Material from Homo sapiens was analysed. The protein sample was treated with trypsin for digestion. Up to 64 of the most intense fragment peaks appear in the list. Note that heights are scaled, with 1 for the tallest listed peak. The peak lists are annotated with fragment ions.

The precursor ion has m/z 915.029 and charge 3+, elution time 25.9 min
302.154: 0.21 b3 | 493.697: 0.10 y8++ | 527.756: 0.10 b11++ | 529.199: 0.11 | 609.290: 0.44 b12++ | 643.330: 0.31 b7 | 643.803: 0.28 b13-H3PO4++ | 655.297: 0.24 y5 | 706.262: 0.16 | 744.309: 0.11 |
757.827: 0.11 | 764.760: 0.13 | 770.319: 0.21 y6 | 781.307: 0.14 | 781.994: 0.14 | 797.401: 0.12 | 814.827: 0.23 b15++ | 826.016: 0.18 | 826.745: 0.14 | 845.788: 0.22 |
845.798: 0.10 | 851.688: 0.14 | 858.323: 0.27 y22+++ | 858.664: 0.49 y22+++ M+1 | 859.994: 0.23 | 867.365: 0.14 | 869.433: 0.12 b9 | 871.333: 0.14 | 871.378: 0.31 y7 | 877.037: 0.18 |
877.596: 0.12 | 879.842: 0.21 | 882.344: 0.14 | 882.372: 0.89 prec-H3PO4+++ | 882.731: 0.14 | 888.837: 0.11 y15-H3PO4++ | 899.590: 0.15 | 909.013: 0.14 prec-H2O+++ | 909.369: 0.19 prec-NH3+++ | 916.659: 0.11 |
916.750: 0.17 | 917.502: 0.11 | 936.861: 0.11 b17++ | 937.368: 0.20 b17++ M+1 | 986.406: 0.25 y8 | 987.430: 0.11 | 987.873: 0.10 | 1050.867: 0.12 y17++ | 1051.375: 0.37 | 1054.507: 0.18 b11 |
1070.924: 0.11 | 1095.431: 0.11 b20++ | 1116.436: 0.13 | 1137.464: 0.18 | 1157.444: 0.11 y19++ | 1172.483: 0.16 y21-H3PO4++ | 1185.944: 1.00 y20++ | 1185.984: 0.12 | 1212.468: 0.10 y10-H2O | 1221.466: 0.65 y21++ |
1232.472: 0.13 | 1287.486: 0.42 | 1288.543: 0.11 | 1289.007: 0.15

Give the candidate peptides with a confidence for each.
GLMAGGRPEGQYS(ph)EDEDTDTDEYK
Match probability: 0.90
Close rivals: GLMAGGRPEGQY(ph)SEDEDTDTDEYK - 0.10
Positional isomers that this scan does not fully resolve.